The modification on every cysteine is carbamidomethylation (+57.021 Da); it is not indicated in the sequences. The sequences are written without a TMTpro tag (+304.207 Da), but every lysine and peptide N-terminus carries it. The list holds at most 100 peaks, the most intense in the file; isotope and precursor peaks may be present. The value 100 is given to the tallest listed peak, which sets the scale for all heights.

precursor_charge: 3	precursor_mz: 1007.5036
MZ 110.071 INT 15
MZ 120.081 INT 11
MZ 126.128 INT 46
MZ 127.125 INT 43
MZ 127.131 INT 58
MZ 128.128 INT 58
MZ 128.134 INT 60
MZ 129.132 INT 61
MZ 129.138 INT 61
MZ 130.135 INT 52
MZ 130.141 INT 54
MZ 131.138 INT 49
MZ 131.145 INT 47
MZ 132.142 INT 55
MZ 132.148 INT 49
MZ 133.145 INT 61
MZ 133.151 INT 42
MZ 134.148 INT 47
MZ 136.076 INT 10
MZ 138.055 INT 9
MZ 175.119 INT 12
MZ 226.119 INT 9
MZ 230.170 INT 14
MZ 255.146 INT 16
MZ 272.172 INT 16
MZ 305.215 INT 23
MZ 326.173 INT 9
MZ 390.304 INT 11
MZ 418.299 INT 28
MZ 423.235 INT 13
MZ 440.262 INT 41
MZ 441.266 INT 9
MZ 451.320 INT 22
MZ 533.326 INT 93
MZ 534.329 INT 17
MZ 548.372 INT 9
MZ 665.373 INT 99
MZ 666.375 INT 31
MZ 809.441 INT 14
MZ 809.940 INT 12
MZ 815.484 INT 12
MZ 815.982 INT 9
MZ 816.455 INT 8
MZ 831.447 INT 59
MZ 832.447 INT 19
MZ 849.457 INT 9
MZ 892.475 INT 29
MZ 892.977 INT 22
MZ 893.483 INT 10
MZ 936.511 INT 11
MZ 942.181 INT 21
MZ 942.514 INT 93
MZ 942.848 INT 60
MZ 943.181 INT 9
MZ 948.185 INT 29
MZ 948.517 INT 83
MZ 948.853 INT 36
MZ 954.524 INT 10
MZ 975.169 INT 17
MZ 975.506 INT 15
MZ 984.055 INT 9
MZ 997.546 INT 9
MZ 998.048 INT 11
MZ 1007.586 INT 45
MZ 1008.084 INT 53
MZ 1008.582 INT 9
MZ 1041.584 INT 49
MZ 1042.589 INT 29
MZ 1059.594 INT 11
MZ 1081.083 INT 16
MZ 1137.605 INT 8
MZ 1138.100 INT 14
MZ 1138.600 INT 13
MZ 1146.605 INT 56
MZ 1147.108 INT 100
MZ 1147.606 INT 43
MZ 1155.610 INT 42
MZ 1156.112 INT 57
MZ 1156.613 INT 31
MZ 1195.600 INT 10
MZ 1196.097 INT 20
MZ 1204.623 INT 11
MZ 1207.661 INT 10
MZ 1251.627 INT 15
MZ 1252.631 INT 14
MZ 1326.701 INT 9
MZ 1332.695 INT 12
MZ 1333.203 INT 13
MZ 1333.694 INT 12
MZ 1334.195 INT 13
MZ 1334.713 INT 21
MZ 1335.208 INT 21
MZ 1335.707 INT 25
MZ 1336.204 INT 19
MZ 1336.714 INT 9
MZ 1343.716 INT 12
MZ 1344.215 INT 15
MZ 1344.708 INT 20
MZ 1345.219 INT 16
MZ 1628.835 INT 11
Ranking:
1. IDPWSFVSAGPRPS(ph)PLPS(ph)PQPAPR, probability 85%
Modifications: phosphorylation on S14 and phosphorylation on S18
Chemical formula: C126[13C]7H205N33[15N]2O41P2
Calculated mass: 3019.4683 Da
Error: +6.8 ppm
Matched intensity: 55%
Bond coverage: 8 of 23
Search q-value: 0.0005
Organism: Homo sapiens
Residues whose order the peaks leave open: P3-W4, S5-R12, P13-S18, P19-Q20, P21-A22
Fragment assignments: y1 175.119; y2 272.172; y4 440.262; y6 665.373; b1 418.299; b2 533.326; b4 816.455; b12^2+ 809.441; y2-17 255.146; y4-17 423.235; y8-98 831.447; y10-98 1041.584; y22-98^2+ 1195.600; b13-17^2+ 849.457; b14-98^2+ 892.475; b16-98^2+ 997.546; a1 390.304; internal AGP 226.119; immonium F 120.081; tag ion 305.215; reporter 126.128; reporter 127.125; reporter 127.131; reporter 128.128; reporter 128.134; reporter 129.132; reporter 129.138; reporter 130.135; reporter 130.141; reporter 131.138; reporter 131.145; reporter 132.142; reporter 132.148; reporter 133.145; reporter 133.151; reporter 134.148; y4 isotope 441.266; b2 isotope 534.329; y6 isotope 666.375; b12^2+ isotope 809.940; y8-98 isotope 832.447; b14-98^2+ isotope 892.977; b14-98^2+ 2nd isotope 893.483; b16-98^2+ isotope 998.048; y10-98 isotope 1042.589; y22-98^2+ isotope 1196.097

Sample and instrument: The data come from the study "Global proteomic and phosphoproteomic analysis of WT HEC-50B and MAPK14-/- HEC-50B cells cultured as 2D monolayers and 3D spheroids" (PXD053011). Organism(s): Homo sapiens. The study asks how 3D spheroid culture, which mimics malignant peritoneal effusion, changes the proteome and phosphoproteome of high grade endometrial carcinoma cells, and whether the kinase MAPK14 (p38a) is needed for these changes. Wild type and MAPK14 knockout HEC-50B cells were grown as 2D monolayers or 3D spheroids for 12 days in biological triplicate, then TMTpro 16plex labelled and pooled. These runs are the phosphopeptide-enriched fractions of the pooled plex. The sample: strain: HEC-50B; material: cells; time: 12 days culture; extract: phosphopeptides (Fe-NTA enrichment); mixed conditions: wild type and MAPK14 knockout, 2D monolayer and 3D spheroid; fraction: 2. The proteins had been digested by trypsin. Instrument used: Orbitrap Exploris 480. Fragmentation used: HCD.